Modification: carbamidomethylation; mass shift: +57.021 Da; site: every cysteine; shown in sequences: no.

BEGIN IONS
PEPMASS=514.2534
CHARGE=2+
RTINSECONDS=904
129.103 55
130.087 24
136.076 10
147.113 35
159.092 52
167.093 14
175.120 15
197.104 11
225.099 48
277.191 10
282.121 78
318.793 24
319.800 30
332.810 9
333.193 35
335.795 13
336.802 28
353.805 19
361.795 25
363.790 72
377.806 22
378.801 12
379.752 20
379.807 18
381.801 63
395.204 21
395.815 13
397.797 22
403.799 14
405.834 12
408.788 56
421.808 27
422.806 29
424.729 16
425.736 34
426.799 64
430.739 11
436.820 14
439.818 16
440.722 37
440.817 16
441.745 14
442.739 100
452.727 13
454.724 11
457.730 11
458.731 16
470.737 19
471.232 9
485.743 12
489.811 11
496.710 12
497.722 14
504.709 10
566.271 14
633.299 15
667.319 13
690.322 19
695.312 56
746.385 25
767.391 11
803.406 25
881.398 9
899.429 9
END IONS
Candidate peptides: not identified
Precursor neutral mass: 1026.492 Da

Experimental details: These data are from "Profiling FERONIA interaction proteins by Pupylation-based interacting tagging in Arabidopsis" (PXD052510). The specimen is from Arabidopsis thaliana. Sample details: strain: Col-0; extract: anti-FLAG immunoprecipitation of pupylated proteins. Proteins were cut into peptides with trypsin. Note that the data were acquired on Orbitrap Fusion Lumos with HCD fragmentation.